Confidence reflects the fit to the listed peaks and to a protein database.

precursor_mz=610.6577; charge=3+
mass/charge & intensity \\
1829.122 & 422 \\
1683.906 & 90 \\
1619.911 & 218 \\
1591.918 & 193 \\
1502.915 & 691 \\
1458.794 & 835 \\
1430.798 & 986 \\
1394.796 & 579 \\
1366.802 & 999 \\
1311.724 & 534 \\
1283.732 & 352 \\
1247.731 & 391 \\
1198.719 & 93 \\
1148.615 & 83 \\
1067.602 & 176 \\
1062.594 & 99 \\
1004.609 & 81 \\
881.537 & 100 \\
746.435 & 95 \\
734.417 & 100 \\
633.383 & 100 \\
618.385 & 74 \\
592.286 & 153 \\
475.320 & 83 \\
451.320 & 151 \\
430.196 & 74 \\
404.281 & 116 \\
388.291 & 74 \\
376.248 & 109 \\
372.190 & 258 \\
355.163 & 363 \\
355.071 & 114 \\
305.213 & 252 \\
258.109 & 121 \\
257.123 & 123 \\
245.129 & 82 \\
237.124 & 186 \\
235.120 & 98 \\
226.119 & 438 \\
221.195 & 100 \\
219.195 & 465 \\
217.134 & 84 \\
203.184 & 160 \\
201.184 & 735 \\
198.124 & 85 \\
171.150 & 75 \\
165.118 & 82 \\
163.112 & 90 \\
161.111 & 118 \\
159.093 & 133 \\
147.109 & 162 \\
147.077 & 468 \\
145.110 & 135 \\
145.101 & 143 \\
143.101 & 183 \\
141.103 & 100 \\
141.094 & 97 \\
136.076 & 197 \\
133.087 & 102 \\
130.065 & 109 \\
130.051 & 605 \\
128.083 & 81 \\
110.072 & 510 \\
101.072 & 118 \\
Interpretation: MSM(ox)K(itraq8)IRPFFPQQ (40%) / M(ox)SMK(itraq8)IRPFFPQQ (10%)
The doubt is over which residue is modified.
Marked peaks for the leading candidate:
| m/z | ion |
|---|---|
| 101.07 | immonium Q |
| 130.05 | y1-NH3 |
| 147.08 | y1 |
| 257.12 | y2-H2O |
| 258.11 | y2-NH3 |
| 305.21 | intact tag |
| 355.16 | y3-NH3 |
| 372.19 | y3 |
| 734.42 | b4-CH4SO |
| 1067.60 | b6 |
| 1247.73 | b8-CH4SO |
| 1283.73 | a8 |
| 1311.72 | b8 |
| 1394.80 | b9-CH4SO |
| 1430.80 | a9 |
| 1458.79 | b9 |
| 1619.91 | b11-CH4SO |
| 1683.91 | b11 |

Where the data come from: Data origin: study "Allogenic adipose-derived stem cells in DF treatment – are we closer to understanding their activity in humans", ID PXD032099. The sample was obtained from Homo sapiens. Experimental condition: material: wound scraping; clinical group: neuropathic diabetic foot ulcer. Proteolysis: trypsin. For these measurements the instrument was Q Exactive. Note that fragments of known charge are reported as if singly charged.